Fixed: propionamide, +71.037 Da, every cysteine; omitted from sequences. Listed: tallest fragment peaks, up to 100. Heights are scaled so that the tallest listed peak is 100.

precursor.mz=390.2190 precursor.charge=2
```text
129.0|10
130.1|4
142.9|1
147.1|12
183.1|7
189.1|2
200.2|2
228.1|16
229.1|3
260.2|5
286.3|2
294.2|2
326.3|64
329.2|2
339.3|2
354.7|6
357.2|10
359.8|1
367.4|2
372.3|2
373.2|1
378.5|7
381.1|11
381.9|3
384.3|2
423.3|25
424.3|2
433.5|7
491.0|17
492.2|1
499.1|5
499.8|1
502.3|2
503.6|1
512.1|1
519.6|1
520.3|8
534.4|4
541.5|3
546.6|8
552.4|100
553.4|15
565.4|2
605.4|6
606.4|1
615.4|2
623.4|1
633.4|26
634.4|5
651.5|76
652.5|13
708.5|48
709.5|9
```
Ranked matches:
#1 AGVEYIK	very high
Mods: none | Monoisotopic mass: 778.4225 Da | Precursor error: +1.2 ppm | Bond coverage: 6 of 6 | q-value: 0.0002 | Order not fixed by the main ion series: none
Peak annotations: 552.4 is y(4); 651.5 is y(5); 326.3 is y(5)++; 708.5 is y(6); 633.4 is b(6); 423.3 is y(3); 228.1 is b(3); 553.4 is y(4) isotope; 652.5 is y(5) isotope; 147.1 is y(1); 381.1 is precursor-H2O++; 129.0 is b(2); 357.2 is b(4); 709.5 is y(6) isotope; 520.3 is b(5); 354.7 is y(6)++; 605.4 is a(6); 260.2 is y(2); 534.4 is y(4)-H2O; 502.3 is b(5)-H2O; 329.2 is a(4); 615.4 is b(6)-H2O; 424.3 is y(3) isotope

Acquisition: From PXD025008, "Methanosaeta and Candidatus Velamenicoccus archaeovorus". The sample: run type: fraction series; organism: Methanosaeta and Candidatus Velamenicoccus archaeovorus (enrichment culture); material: cells; medium: methanogenic medium with limonene as carbon source; extract: 10 000 S pellet (10kS cells); fraction: gel slice 02. Digested with trypsin. Precursors were fragmented using CID; instrument: LTQ Orbitrap Velos. Expect fragment mass errors of up to 0.5 m/z.